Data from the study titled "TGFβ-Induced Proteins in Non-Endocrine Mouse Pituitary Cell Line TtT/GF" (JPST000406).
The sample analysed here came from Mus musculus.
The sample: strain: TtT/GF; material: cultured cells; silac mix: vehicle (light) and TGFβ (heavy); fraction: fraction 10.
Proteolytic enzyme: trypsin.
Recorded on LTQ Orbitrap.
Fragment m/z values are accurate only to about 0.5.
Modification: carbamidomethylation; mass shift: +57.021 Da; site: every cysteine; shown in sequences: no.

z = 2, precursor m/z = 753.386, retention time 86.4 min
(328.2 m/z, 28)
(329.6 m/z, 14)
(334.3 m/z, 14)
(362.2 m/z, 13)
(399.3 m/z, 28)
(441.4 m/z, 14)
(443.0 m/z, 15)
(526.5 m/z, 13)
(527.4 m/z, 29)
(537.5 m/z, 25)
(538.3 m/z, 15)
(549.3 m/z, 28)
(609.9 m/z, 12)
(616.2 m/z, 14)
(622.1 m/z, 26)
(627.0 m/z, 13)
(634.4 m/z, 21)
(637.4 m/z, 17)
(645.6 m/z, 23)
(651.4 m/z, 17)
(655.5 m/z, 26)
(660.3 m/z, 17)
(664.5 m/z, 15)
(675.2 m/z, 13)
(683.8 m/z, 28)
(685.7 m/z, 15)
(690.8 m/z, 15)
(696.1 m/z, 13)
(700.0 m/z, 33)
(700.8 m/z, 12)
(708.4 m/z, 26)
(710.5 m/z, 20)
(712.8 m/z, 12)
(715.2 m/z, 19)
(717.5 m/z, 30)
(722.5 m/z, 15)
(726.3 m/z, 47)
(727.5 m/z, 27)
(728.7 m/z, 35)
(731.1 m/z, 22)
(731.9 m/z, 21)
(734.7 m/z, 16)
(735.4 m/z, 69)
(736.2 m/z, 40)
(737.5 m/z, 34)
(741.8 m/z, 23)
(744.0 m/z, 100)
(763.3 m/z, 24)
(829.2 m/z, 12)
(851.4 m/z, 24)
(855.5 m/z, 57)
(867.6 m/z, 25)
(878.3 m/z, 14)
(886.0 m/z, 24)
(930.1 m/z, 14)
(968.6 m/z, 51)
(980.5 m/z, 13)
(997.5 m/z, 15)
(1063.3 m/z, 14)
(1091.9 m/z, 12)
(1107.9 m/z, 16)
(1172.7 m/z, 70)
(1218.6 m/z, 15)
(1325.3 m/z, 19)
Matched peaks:
precursor-H2O++: 744.0
y10+: 1172.7
y7+: 855.5
y8+: 968.6
y6+: 726.3
y4+: 527.4
y3+: 399.3
y2+: 328.2
y5+: 655.5
b7+: 851.4
y5-H2O+: 637.4
b5+: 651.4
b4+: 538.3
b2+: 334.3
Interpretation: WFGFLEAQQAFR(+6)
Conf.: high
Other possibilities: none found
Mods: a heavy SILAC label on R12
Formula: C67[13C]6H98N18O17
Theoretical neutral mass: 1504.7559 Da
Explained intensity: 34%
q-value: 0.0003
Neutral mass: 1504.757 Da